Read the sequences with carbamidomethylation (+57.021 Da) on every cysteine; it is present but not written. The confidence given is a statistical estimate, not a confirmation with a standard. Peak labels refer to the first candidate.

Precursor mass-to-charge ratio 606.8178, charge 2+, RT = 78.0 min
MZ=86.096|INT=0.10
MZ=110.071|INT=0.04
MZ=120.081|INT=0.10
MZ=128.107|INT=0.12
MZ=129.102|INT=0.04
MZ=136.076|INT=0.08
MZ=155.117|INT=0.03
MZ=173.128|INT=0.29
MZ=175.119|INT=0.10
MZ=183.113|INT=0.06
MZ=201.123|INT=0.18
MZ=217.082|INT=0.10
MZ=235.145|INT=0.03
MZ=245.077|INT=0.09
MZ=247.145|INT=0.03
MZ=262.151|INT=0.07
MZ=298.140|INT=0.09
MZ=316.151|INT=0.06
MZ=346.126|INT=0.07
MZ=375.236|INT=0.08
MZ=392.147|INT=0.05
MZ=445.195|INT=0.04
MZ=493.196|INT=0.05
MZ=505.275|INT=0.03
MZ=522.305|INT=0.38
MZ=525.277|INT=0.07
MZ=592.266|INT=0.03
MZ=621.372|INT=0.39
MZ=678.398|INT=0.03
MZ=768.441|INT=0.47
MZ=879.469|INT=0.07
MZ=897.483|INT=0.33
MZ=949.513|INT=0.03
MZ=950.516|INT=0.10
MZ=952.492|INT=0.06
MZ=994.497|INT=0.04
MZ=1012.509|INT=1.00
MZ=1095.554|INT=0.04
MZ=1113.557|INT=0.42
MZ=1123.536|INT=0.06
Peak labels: 175.119 [y1 +R] | 262.151 [y2 +S] | 375.236 [y3 +L] | 522.305 [y4 +F] | 621.372 [y5 +V] | 768.441 [y6 +F] | 897.483 [y7 +E] | 1012.509 [y8 +D] | 1113.557 [y9 +T] | 201.123 [b2 +VT] | 316.151 [b3 +D] | 445.195 [b4 +E] | 592.266 [b5 +F] | 505.275 [y4-17] | 879.469 [y7-18] | 994.497 [y8-18] | 1095.554 [y9-18] | 183.113 [b2-18] | 298.140 [b3-18] | 173.128 [a2] | 217.082 [internal TD] | 245.077 [internal DE] | 247.145 [internal FV] | 346.126 [internal TDE] | 392.147 [internal DEF] | 493.196 [internal TDEF] | 86.096 [L/I immonium] | 120.081 [F immonium]
First choice: VTDEFVFLSR [99%]
Modifications: none
Molecular formula: C56H85N13O17
Matched intensity: 87%
Cleavages seen: 9 of 9
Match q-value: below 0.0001
Residues whose order the peaks leave open: none

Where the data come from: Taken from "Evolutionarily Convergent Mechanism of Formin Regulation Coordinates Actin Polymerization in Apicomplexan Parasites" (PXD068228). Sample: Toxoplasma gondii ME49. Digestion enzyme: trypsin. MS used: Orbitrap Eclipse.